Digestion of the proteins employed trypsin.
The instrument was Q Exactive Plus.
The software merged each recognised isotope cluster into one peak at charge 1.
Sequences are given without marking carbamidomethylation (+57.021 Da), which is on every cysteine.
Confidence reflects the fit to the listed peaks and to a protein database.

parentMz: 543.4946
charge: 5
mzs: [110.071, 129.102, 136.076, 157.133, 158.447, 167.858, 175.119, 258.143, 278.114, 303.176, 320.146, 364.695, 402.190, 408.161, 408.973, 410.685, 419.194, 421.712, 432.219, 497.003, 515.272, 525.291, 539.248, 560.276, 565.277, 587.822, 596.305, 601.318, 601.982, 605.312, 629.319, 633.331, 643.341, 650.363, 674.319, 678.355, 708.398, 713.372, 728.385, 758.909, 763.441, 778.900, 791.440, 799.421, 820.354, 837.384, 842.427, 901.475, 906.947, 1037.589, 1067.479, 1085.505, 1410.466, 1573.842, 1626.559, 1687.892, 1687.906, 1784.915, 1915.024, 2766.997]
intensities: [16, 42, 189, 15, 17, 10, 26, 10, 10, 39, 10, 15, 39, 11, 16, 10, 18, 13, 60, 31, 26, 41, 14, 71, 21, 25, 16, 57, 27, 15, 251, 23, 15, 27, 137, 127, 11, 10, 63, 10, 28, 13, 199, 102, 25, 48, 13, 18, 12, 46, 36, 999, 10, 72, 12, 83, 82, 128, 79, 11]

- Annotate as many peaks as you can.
  629.319 -> b5, 1784.915 -> y17-NH3, 799.421 -> b7, 1687.892 -> y16, 1915.024 -> y18, 1573.842 -> y15, 728.385 -> b6, 601.318 -> y17+++, 1037.589 -> y10, 525.291 -> y15+++, 402.190 -> b3, 515.272 -> b4, 175.119 -> y1, 587.822 -> y11++, 901.475 -> y17++, 110.071 -> immonium H, 364.695 -> b6++, 643.341 -> y12-NH3++, 708.398 -> y13++, 258.143 -> b4++, 713.372 -> y7, 758.909 -> y14++

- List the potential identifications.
  RNMINVALNNGTLQHPVKGVHTGSR (secure)

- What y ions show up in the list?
  y1, y7, y10, y11, y13, y14, y15, y16, y17 and y18.

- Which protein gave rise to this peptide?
  Small ribosomal subunit protein uS5 (rpsE, P0A7W3), residues 69 to 93.